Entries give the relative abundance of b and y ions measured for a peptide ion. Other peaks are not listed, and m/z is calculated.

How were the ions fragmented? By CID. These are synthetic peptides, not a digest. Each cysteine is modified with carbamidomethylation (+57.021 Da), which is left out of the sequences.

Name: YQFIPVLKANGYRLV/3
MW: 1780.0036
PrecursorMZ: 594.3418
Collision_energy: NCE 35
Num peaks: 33
194.14 1 y3++
231.17 1 y2+
292.13 26 b2+
304.18 1 y5++
361.20 1 y6++
387.27 1 y3+
396.72 1 y7++
439.20 17 b3+
460.77 2 y8++
495.29 4 b8++
517.31 6 y9++
550.33 6 y4+
552.28 19 b4+
566.85 32 y10++
607.36 2 y5+
615.37 85 y11++
616.35 53 b11++
649.33 1 b5+
671.91 33 y12++
721.40 3 y6+
745.45 100 y13++
748.40 1 b6+
775.93 3 b13++
792.44 3 y7+
809.48 3 y14++
832.47 4 b14++
861.49 1 b7+
920.53 1 y8+
989.58 1 b8+
1033.62 1 y9+
1132.68 1 y10+
1229.74 1 y11+
1231.68 1 b11+

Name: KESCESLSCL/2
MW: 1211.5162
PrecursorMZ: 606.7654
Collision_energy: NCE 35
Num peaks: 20
258.14 3 b2+
292.13 35 y2+
345.18 4 b3+
361.14 4 b6++
379.16 49 y3+
417.69 4 b7++
461.20 12 b8++
492.25 13 y4+
505.21 9 b4+
541.22 51 b9++
579.28 25 y5+
634.25 29 b5+
708.32 7 y6+
721.28 19 b6+
834.37 100 b7+
868.35 4 y7+
921.40 57 b8+
955.39 6 y8+
1081.43 15 b9+
1084.43 1 y9+

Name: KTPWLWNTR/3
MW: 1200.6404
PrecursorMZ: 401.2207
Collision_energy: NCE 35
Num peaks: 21
164.10 1 b3++
175.12 15 y1+
195.61 3 y3++
230.15 6 b2+
257.14 7 b4++
276.17 10 y2+
288.65 80 y4++
313.69 65 b5++
327.20 3 b3+
345.19 19 y5++
390.21 100 y3+
406.73 13 b6++
438.23 4 y6++
463.75 10 b7++
513.28 23 b4+
514.27 8 b8++
576.29 91 y4+
626.37 55 b5+
689.37 4 y5+
812.45 3 b6+
972.51 1 y7+

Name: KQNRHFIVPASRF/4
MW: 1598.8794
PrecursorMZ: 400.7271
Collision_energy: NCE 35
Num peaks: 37
129.08 1 b2++
166.09 1 y1+
176.44 1 b4+++
186.11 1 b3++
205.11 1 y3++
222.13 1 b5+++
240.63 1 y4++
257.16 1 b2+
264.16 1 b4++
271.15 1 b6+++
289.16 56 y5++
308.84 8 b7+++
322.19 1 y2+
332.69 24 b5++
338.69 3 y6++
341.87 100 b8+++
358.53 1 y9+++
371.20 1 b3+
374.22 13 b9+++
395.23 1 y7++
406.22 2 b6++
409.22 7 y3+
426.91 1 b11+++
462.76 62 b7++
478.94 1 b12+++
480.26 6 y4+
491.27 1 y12+++
512.30 64 b8++
527.30 1 b4+
537.30 1 y9++
577.31 44 y5+
596.34 1 b10++
639.86 1 b11++
664.36 1 b5+
672.37 1 y11++
676.38 1 y6+
811.43 1 b6+

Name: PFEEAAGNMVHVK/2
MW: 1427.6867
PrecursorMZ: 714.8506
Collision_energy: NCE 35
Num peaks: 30
245.13 15 b2+
246.18 8 y2+
364.20 1 y6++
374.17 28 b3+
383.24 27 y3+
428.23 1 y8++
463.75 2 y9++
482.31 16 y4+
503.21 29 b4+
528.27 4 y10++
574.25 30 b5+
592.26 28 b11++
592.79 21 y11++
613.35 15 y5+
641.80 25 b12++
645.29 35 b6+
666.32 14 y12++
702.31 7 b7+
727.39 13 y6+
784.41 100 y7+
816.35 5 b8+
855.45 87 y8+
926.49 57 y9+
947.39 10 b9+
1046.46 15 b10+
1055.53 41 y10+
1183.52 26 b11+
1184.57 50 y11+
1282.59 20 b12+
1331.64 4 y12+